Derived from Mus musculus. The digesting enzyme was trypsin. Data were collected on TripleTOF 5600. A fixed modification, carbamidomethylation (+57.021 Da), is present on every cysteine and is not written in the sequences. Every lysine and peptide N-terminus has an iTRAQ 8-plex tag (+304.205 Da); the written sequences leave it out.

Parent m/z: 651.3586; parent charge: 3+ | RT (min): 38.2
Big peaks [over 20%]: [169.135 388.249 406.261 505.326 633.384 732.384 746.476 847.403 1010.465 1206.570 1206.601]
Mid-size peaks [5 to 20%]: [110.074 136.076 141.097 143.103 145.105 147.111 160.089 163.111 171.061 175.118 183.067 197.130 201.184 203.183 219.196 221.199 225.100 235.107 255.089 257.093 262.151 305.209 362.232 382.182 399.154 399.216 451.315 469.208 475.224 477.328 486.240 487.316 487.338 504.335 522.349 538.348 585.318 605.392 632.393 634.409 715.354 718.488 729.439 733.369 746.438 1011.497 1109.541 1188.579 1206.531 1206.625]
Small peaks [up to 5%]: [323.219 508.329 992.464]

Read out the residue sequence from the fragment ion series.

For precursor m/z 651.3586 and charge 3+: neutral mass 1951.054 Da.

The y series is read from the C-terminus and starts from water plus a proton (19.018):
y1 175.118: +156.100 = R
y2 262.151: +87.033 = S
y3 399.216: +137.065 = H
y4 486.240: +87.024 = S
y5 585.318: +99.078 = V
y6 732.384: +147.066 = F
y7 847.403: +115.019 = D
y8 1010.465: +163.062 = Y
y9 1109.541: +99.076 = V
y10 1206.601: +97.060 = P
Gap from the last y ion to MH+: 745.46 = residues not identified by this step

Start at 1.007 (a proton) and follow the b series from the N-terminus:
b1 406.261: +405.254 = T with the terminal +304.21
b2 505.326: +99.065 = V
b3 633.384: +128.058 = Q
b4 746.476: +113.092 = L/I

The matched peptide is TVQIPVYDFVSHSR, calculated mass 1951.047 Da. Note that the steps do not separate L from I.

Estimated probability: 99%
Peak identities: 175.12 = y_1 +R | 262.15 = y_2 +S | 399.22 = y_3 +H | 486.24 = y_4 +S | 585.32 = y_5 +V | 732.38 = y_6 +F | 847.40 = y_7 +D | 1010.47 = y_8 +Y | 1109.54 = y_9 +V | 1206.60 = y_10 +P | 406.26 = b_1 +T | 505.33 = b_2 +V | 633.38 = b_3 +Q | 746.48 = b_4 +I | 382.18 = y_3-NH3 | 469.21 = y_4-NH3 | 235.11 = y_4-NH3++ | 715.35 = y_6-NH3 | 992.46 = y_8-H2O | 1188.58 = y_10-H2O | 487.32 = b_2-H2O | 729.44 = b_4-NH3 | 477.33 = a_2 | 605.39 = a_3 | 169.14 = int(PV-CO) | 197.13 = int(PV) | 225.10 = int(SH) | 110.07 = immonium H | 136.08 = immonium Y